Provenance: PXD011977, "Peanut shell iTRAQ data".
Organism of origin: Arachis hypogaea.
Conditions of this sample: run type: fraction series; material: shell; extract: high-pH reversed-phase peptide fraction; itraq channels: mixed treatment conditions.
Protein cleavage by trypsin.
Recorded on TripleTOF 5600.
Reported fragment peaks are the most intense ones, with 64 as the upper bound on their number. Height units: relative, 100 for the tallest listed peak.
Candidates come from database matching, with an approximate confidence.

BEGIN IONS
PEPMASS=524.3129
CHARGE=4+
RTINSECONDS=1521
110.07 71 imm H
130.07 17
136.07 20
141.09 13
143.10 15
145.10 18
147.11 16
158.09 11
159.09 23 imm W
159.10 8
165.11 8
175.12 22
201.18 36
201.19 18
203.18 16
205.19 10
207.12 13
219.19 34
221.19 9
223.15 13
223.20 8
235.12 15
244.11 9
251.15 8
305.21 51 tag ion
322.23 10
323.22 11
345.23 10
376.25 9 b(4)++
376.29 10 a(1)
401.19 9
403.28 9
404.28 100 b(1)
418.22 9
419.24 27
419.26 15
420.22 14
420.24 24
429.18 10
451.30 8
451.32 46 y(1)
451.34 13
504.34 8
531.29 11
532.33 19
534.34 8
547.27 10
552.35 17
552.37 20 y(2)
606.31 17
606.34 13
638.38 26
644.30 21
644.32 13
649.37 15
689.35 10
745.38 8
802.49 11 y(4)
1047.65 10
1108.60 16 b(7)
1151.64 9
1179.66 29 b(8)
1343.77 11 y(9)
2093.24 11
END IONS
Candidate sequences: {"[+304.2054]-VPHIGWNALHITK[+304.2054]": 0.99}
Molecular formula: C84[13C]14H156N26[15N]2O22
Theoretical neutral mass: 2093.2359 Da
Bonds covered: 7 of 12
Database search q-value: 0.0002
Measured neutral mass: 2093.222 Da